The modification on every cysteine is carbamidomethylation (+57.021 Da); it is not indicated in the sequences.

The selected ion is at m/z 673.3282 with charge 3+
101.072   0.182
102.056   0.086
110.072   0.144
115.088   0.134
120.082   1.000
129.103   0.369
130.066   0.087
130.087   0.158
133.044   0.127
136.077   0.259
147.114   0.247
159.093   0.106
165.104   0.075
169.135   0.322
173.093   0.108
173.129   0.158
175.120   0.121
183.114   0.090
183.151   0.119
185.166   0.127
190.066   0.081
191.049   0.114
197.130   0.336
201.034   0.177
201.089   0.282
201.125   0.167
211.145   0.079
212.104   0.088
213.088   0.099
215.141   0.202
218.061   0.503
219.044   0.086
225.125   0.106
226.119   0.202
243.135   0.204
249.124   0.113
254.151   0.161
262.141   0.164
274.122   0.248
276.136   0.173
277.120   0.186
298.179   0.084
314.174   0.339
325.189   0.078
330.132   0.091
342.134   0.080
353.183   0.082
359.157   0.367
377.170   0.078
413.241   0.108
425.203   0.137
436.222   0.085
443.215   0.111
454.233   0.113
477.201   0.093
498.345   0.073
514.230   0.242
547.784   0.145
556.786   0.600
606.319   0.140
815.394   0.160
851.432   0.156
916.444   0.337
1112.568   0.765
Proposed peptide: GCFQ[Deamidated]AEIVPVTTTVHDDK [98%]
Calculated mass: 2016.9463 Da | Precursor error: +8.2 ppm | Intensity explained: 72% | Observed mass: 2016.963 Da | Stretches of unproven order: G1-C2, F3-I7, P9-V10, T12-V14
Explained peaks: imm F (120.082) | y10 (1112.568) | y10(2+) (556.786) | b2 (218.061) | y1-H2O (129.103) | y3-H2O (359.157) | internal AEI (314.174) | y8 (916.444) | internal VP (197.130) | internal VP-CO (169.135) | internal Q[Deamidated]A (201.089) | y1 (147.114) | y4 (514.230) | internal EI (243.135) | internal EI-CO (215.141) | internal FQ[Deamidated] (277.120) | internal VT (201.125) | y2 (262.141) | y7 (815.394) | y1-NH3 (130.087) | internal VT-CO (173.129) | y10-H2O(2+) (547.784) | imm H (110.072) | y11(2+) (606.319) | imm C(cam) (133.044) | internal FQ[Deamidated]-CO (249.124) | internal Q[Deamidated]AEI (443.215) | internal AEIV (413.241) | internal Q[Deamidated]A-CO (173.093) | internal EI-H2O (225.125) | internal FQ[Deamidated]AE (477.201) | internal Q[Deamidated]AE (330.132) | internal VT-H2O (183.114) | imm E (102.056) | internal PVT (298.179) | a2 (190.066) | y3 (377.170)

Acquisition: This sample is of Homo sapiens origin. Experimental condition: method: Q Exactive, LC-MS/MS. The digest was prepared with trypsin. Fragmentation method: HCD.